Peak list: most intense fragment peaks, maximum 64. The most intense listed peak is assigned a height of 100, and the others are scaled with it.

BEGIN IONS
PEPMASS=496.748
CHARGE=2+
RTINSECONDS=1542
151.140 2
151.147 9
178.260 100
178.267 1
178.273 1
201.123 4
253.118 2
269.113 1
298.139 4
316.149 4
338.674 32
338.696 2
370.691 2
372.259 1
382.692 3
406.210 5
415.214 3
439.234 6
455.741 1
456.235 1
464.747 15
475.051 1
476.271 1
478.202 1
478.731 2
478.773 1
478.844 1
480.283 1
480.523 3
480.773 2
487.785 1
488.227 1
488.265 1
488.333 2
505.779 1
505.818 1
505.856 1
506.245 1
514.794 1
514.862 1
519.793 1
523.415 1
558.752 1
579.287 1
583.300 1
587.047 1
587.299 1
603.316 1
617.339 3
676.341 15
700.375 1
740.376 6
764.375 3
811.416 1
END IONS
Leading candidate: DLM(ox)KVHAY
Conf.: 0.90
Modified residues: oxidation on M3
Elemental formula: C44H69N11O13S
Share of listed intensity explained: 20%
Backbone bonds with an ion: 6 of 7
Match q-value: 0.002
Protein match: Olfactomedin-like protein 2A (OLFML2A, Q68BL7)
Location: 134-141
Taxon: Homo sapiens
Observed mass: 991.481 Da
Annotated peaks: 253.118 y2; 617.339 y5; 764.375 y6; 382.692 y6^2; 439.234 y7^2; 603.316 b5; 740.376 b6; 370.691 b6^2; 811.416 b7; 406.210 b7^2; 700.375 y6-CH4SO; 201.123 a2; 464.747 precursor-CH4SO^2

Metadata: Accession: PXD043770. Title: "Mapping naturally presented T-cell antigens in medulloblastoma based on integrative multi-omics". In terms of species, the sample is from Homo sapiens. Sample details: material: brain tumor tissue; clinical group: medulloblastoma; extract: HLA class I immunoprecipitation (W6/32). Proteolytic digestion was not part of the sample preparation. The fragmentation method was CID, and the measurements were made on Orbitrap Fusion Lumos.